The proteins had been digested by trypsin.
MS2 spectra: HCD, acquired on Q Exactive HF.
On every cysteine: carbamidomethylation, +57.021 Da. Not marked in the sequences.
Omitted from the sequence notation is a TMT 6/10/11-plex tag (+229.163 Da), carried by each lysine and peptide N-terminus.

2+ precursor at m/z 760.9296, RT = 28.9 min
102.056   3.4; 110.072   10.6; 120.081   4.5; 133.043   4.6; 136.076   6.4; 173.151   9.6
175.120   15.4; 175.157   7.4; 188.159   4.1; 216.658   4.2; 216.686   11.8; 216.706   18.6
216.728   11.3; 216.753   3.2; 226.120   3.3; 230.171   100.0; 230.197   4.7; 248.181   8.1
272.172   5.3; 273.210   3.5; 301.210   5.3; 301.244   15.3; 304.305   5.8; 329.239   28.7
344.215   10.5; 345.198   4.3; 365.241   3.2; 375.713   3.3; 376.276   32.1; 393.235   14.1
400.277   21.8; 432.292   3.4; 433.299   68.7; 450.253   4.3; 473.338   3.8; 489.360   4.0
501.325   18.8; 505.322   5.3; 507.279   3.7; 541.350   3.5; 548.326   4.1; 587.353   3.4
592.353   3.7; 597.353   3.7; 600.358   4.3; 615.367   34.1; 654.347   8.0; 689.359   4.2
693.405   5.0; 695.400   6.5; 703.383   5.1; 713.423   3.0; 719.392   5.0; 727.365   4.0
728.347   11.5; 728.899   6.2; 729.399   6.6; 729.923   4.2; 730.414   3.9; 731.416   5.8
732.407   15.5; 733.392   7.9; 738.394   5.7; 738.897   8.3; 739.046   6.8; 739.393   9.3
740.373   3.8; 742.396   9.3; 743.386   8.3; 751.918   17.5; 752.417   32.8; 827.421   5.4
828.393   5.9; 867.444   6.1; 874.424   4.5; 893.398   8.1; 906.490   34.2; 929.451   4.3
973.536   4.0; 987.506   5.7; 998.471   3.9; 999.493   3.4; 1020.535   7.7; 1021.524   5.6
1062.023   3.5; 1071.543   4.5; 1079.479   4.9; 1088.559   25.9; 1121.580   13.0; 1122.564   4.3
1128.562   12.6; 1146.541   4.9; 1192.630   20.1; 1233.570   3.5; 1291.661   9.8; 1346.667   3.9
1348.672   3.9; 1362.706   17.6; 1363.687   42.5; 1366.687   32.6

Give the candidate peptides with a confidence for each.
VATNPNFDGK
Confidence: 0.99
Not ruled out: none

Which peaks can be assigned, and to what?
376.276 y1+
433.299 y2+
548.326 y3+
695.400 y4+
906.490 y6+
1020.535 y7+
1121.580 y8+
1192.630 y9+
329.239 b1+
400.277 b2+
501.325 b3+
615.367 b4+
973.536 b7+
1088.559 b8+
597.353 b4-H2O+
1071.543 b8-NH3+
1128.562 b9-NH3+
301.244 a1+
751.918 prec-H2O++
752.417 prec-NH3++
120.081 imm. F
230.171 tag ion

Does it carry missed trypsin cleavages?
The peptide contains none.

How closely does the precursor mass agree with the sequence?
The computed m/z is 760.9273; the error is therefore +3.0 ppm.

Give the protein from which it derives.
Atlastin-1 (Atl1, Q6PST4), residues 276 to 285.

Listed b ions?
b1, b2, b3, b4, b7 and b8.